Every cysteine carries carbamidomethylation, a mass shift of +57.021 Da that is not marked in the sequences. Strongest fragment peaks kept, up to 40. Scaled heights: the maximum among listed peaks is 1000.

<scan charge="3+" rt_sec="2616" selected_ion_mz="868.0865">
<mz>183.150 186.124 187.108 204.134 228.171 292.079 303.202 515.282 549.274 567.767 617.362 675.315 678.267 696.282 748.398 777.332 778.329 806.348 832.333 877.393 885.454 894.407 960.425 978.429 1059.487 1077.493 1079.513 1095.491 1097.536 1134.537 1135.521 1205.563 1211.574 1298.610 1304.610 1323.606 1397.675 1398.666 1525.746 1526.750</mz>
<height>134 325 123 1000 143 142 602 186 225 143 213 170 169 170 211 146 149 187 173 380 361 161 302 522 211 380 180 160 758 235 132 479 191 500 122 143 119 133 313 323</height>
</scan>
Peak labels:
204.134	y2 +GK
303.202	y3 +V
617.362	y6 +NTV
748.398	y7 +M
885.454	y8 +H
1097.536	y10 +PD
549.274	y10++
1211.574	y11 +N
1298.610	y12 +S
1397.675	y13 +V
1525.746	y15 +GA
228.171	b2 +KV
515.282	b5 +SAE
675.315	b6 +C
806.348	b7 +M
877.393	b8 +A
978.429	b9 +T
1077.493	b10 +V
1134.537	b11 +G
567.767	b11++
1205.563	b12 +A
1304.610	b13 +V
186.124	y2-H2O
187.108	y2-NH3
1079.513	y10-H2O
1135.521	y22-H2O++
960.425	b9-H2O
1059.487	b10-H2O
292.079	CM internal
1526.750	y15 isotope
Proposed peptides:
- KVSAECMATVGAVSNPDHMNTVVGK - 0.99
Theoretical neutral mass: 2601.2349 Da
Precursor error: +1.1 ppm
Explained intensity: 86%
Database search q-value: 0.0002
Protein: Large ribosomal subunit protein uL2 (rplB, N0BCE6)
Protein positions: 183-207
Observed mass: 2601.238 Da

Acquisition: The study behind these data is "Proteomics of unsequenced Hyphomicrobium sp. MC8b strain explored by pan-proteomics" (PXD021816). This one is from Hyphomicrobium sp. MC8b. Recorded for this sample: strain: MC8b; material: cells; medium: mineral minimal medium; time: exponential phase; genome: PRJEB40967. Cleaved with trypsin. Instrument of acquisition: Q Exactive HF.